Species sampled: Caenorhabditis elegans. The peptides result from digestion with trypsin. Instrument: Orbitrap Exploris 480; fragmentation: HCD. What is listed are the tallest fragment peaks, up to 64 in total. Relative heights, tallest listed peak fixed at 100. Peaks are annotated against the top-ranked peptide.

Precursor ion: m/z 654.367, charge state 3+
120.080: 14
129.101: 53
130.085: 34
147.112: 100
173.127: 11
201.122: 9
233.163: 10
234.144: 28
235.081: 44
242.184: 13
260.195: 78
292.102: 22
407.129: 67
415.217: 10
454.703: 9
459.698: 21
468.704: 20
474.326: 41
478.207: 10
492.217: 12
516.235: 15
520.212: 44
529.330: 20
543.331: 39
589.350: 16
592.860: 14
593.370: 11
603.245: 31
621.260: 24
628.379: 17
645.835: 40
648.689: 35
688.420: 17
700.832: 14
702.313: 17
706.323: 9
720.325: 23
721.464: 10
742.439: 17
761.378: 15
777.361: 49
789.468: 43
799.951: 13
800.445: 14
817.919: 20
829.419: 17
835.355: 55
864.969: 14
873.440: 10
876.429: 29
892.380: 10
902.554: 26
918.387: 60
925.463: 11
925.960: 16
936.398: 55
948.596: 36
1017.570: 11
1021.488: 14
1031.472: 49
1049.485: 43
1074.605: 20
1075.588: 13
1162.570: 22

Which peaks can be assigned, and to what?
147.112,y1
234.144,y2
478.207,y4
706.323,y6
777.361,y7
876.429,y8
721.464,b6
948.596,b8
543.331,b9^2
592.860,b10^2
628.379,b11^2
742.439,b13^2
799.951,b14^2
129.101,y1-18
130.085,y1-17
648.689,prec-17^3

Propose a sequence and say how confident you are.
  RPLILQLNHVALDDESK [0.98]

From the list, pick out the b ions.
b6, b8, b9, b10, b11, b13 and b14.